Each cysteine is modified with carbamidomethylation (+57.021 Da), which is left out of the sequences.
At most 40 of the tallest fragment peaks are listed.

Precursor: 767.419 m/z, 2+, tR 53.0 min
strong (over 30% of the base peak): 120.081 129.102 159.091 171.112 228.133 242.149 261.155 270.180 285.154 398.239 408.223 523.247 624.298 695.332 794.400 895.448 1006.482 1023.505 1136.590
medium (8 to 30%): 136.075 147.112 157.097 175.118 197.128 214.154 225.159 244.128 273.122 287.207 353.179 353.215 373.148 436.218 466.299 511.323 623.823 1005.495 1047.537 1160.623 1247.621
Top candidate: LGVQLQTVATDFNK (99%)
Bonds covered: 12 of 13; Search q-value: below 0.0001; Protein match: Proteasome subunit beta (PHATRDRAFT_30003, B7G8Z3); Observed mass: 1532.823 Da
Ions assigned: immonium F = 120.08; y1-H2O = 129.10; y1 = 147.11; internal GV = 157.10; b2 = 171.11; internal QL-CO = 214.15; internal VQ = 228.13; internal QL = 242.15; y2-NH3 = 244.13; y2 = 261.16; b3 = 270.18; internal GVQ = 285.15; b4 = 398.24; y3 = 408.22; b5 = 511.32; y4 = 523.25; y11-H2O++ = 623.82; y5 = 624.30; y6 = 695.33; y7 = 794.40; y8 = 895.45; y9-H2O = 1005.50; y9-NH3 = 1006.48; y9 = 1023.51; y10 = 1136.59; y11-NH3 = 1247.62

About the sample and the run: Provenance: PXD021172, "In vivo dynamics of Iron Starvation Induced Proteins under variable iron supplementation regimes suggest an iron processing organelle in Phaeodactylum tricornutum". Species of origin: Phaeodactylum tricornutum. Sample details: material: cells. Proteins were digested with trypsin. Measured on Q Exactive Plus.